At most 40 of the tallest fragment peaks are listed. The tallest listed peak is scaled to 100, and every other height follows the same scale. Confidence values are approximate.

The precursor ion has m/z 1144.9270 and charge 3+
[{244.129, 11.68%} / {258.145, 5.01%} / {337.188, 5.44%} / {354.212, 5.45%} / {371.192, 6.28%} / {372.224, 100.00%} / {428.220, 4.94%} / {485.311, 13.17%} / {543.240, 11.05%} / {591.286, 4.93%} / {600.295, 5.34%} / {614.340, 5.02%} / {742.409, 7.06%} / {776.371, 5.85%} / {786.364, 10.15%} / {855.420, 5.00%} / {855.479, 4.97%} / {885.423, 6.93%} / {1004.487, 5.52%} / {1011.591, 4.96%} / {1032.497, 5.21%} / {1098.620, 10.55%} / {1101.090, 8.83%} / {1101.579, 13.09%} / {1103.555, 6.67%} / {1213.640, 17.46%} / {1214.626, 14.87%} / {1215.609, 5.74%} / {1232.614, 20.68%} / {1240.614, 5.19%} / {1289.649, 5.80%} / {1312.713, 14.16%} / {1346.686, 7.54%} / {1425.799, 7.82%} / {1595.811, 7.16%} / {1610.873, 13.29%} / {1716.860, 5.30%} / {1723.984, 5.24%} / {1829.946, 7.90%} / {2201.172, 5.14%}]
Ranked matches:
  KDPSTAADVFSLPHDQLGQLVDSGVIQEIPQK 99%
Mods: none
Formula: C151H242N40O51
Calculated monoisotopic mass: 3431.7573 Da
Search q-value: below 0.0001
Source protein: Maltose/maltodextrin ABC transporter, sugar-binding protein MalX (malX, Q8DT28)
Residues: 82-113
Taxon: Streptococcus mutans
Measured neutral mass: 3431.759 Da
Annotated peaks: {"b2": 244.13, "y2-NH3": 258.15, "y3-H2O": 354.21, "internal IQE": 371.19, "y3": 372.22, "b4": 428.22, "y4": 485.31, "internal PSTAAD": 543.24, "internal PHDQL": 591.29, "b6": 600.30, "y5": 614.34, "y6": 742.41, "b8": 786.36, "b16^2+": 855.42, "y7": 855.48, "b9": 885.42, "b19^2+": 1004.49, "y9": 1011.59, "b10": 1032.50, "y10": 1098.62, "y20^2+": 1101.09, "b21-H2O^2+": 1101.58, "y11": 1213.64, "b12-H2O": 1214.63, "b12-NH3": 1215.61, "b12": 1232.61, "b25^2+": 1289.65, "y12": 1312.71, "y13": 1425.80, "y15": 1610.87, "y16": 1723.98, "y20": 2201.17}

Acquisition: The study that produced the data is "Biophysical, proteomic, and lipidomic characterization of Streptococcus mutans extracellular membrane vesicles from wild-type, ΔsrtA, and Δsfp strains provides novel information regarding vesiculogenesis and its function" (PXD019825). The specimen is from Streptococcus mutans serotype C. Conditions of this sample: material: cytoplasmic membrane; medium: Terleckyj defined medium; genotype: srtA deletion. Digestion was done with trypsin. The instrument in this experiment was Q Exactive HF.